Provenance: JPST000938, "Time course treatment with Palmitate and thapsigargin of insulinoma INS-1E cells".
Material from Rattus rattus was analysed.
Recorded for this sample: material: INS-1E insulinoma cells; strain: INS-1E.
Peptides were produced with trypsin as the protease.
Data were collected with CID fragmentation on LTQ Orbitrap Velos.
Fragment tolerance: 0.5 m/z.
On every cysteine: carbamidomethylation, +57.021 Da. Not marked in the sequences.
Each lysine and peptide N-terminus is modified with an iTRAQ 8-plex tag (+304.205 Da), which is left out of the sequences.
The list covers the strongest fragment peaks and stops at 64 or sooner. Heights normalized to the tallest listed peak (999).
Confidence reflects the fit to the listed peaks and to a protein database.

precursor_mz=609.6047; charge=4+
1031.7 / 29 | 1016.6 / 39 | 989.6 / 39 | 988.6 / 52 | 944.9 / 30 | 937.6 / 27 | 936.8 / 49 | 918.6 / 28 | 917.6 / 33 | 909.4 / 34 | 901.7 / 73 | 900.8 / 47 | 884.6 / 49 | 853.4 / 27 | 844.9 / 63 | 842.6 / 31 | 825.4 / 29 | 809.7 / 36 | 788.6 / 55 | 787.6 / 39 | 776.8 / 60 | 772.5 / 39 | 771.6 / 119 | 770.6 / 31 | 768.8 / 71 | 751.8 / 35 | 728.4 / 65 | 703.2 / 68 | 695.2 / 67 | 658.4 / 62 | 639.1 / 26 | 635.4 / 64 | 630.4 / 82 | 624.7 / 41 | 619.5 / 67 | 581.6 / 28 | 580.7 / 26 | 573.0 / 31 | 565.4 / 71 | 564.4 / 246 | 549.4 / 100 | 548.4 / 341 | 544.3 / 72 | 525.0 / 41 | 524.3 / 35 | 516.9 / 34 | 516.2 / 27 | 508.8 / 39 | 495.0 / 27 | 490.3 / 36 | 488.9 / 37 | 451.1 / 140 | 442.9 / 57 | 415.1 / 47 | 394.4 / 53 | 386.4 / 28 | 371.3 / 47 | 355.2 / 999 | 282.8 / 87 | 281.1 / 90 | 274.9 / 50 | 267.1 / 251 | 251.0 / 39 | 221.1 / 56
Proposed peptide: NAPAIIFIDELDAIAP[+15.9949]K
Reliability: likely, 70%
Alternatives: other, long shot, 30%
Fragment ions:
564.4,y2
771.6,b5
282.8,y2++
630.4,b9++ or a4
565.4,y2 isotope
635.4,y3
658.4,b4
884.6,b6
772.5,b5 isotope
490.3,b2
917.6,y6-NH3
1031.7,b7